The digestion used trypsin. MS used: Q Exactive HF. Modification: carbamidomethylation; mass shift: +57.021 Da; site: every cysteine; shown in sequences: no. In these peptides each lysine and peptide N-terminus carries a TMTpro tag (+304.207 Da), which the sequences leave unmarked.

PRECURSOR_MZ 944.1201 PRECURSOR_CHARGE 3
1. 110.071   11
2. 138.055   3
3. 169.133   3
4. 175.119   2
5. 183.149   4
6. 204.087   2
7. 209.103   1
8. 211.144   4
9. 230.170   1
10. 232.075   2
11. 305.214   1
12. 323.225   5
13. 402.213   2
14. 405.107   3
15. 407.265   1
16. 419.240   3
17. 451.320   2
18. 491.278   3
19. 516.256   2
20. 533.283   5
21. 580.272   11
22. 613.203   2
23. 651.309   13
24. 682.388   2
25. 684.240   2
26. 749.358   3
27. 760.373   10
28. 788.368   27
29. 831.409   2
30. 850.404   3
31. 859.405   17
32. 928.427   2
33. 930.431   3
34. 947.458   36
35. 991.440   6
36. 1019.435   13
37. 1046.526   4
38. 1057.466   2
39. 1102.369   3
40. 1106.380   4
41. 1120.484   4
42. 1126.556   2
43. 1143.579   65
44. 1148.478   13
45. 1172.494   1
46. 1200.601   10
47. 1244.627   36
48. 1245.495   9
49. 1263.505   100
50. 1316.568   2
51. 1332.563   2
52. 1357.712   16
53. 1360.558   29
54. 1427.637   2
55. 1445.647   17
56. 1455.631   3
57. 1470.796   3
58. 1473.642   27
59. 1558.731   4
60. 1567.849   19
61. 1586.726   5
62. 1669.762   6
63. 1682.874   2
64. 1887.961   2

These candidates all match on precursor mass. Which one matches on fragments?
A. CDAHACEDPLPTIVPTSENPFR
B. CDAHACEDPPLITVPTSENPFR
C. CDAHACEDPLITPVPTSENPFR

Choice C (CDAHACEDPLITPVPTSENPFR).

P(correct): 0.99
Peak assignments: y1 = 175.119, y3 = 419.240, y4 = 533.283, y6 = 749.358, y7 = 850.404, y8 = 947.458, y9 = 1046.526, y10 = 1143.579, y11 = 1244.627, y12 = 1357.712, y13 = 1470.796, y14 = 1567.849, y15 = 1682.874, b2 = 580.272, b3 = 651.309, b4 = 788.368, b5 = 859.405, b6 = 1019.435, b7 = 1148.478, b8 = 1263.505, b9 = 1360.558, b10 = 1473.642, b11 = 1586.726, y3-NH3 = 402.213, y4-NH3 = 516.256, y8-NH3 = 930.431, y10-NH3 = 1126.556, b8-H2O = 1245.495, b10-H2O = 1455.631, b12-H2O = 1669.762, a4 = 760.373, a5 = 831.409, a6 = 991.440, a7 = 1120.484, a9 = 1332.563, a10 = 1445.647, a11 = 1558.731, int PL-CO = 183.149, int AH = 209.103, int PL = 211.144, int AC = 232.075, int CED = 405.107, Imm-H = 110.071, cleaved tag = 305.214